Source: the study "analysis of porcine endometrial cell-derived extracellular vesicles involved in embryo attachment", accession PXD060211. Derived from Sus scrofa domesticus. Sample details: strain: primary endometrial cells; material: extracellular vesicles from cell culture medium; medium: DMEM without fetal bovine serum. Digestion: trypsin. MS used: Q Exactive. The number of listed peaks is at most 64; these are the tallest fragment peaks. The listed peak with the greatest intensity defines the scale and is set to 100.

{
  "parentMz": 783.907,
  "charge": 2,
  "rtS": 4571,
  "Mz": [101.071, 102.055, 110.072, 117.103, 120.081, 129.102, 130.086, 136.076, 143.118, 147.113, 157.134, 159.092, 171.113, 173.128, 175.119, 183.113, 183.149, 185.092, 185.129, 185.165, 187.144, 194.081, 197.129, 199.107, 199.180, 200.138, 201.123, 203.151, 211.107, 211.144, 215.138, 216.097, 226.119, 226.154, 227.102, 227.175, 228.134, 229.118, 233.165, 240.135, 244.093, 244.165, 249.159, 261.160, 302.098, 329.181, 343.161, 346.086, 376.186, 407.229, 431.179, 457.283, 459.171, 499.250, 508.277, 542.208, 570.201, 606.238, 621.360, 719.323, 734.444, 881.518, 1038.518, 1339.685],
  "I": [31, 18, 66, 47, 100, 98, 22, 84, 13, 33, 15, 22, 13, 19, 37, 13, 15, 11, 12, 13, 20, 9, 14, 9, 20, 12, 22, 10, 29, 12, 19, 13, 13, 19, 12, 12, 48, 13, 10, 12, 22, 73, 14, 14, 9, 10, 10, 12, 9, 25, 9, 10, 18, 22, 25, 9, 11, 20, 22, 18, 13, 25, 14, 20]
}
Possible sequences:
#1 VQDDDIFIITYPK - confident, 99%
PTMs: none
Explained intensity: 50%
Bonds covered: 9 of 12
Protein match: Sulfotransferase (SULT2B1, A0A8D1CWK4)
Position in protein: 69-81
Taxon: Sus scrofa
Measured neutral mass: 1565.799 Da
Order not shown by the fragments: V1-Q2, D4-I6
Fragment matches: 120.081 is Imm-F, 129.102 is y1-18, 136.076 is Imm-Y, 244.165 is y2, 228.134 is b2, 147.113 is y1, 101.071 is Imm-Q, 211.107 is b2-17, 508.277 is y4, 881.518 is y7, 407.229 is y3, 621.360 is y5, 130.086 is y1-17, 1339.685 is y11, 226.154 is y2-18, 459.171 is internal-DDDI, 734.444 is y6, 200.138 is a2, 346.086 is internal-DDD, 343.161 is b3, 376.186 is internal-DIF